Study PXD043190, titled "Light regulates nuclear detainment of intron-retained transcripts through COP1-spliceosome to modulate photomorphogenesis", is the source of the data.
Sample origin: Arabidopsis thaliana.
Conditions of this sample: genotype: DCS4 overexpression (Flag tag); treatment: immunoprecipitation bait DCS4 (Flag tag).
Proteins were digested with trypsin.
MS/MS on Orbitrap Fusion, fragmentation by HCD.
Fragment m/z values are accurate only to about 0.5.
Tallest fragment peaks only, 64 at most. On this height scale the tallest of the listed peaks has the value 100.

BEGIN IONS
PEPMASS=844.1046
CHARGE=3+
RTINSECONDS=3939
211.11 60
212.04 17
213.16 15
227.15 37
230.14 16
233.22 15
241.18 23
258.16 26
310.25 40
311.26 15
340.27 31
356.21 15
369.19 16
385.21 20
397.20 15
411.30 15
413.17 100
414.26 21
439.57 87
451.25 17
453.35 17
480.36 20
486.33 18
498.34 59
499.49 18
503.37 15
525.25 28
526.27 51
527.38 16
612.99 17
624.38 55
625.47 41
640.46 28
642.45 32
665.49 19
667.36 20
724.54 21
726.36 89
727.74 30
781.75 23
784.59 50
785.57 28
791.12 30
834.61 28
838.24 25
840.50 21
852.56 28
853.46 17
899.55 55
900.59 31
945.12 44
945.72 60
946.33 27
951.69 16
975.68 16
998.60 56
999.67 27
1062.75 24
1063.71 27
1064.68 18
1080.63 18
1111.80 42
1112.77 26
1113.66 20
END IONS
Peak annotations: 726.36 = y13++, 791.12 = y14++ +E, 840.50 = y15++ +V, 486.33 = y4-H2O+, 241.18 = b2-NH3+, 525.25 = b5-NH3+, 230.14 = a2+, 258.16 = b2+ or y2-H2O+, 945.72 = y17++ or b18++, 838.24 = precursor-H2O+++
Plausible peptides:
1. QENGLVPIVEPEILVDGSHDIEK [90%]
Formula: C111H180N28O39; Calculated monoisotopic mass: 2529.2962 Da; Precursor mass error: -1.7 ppm; Share of listed intensity explained: 17%; Bonds covered: 3 of 22; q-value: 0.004; Measured neutral mass: 2529.292 Da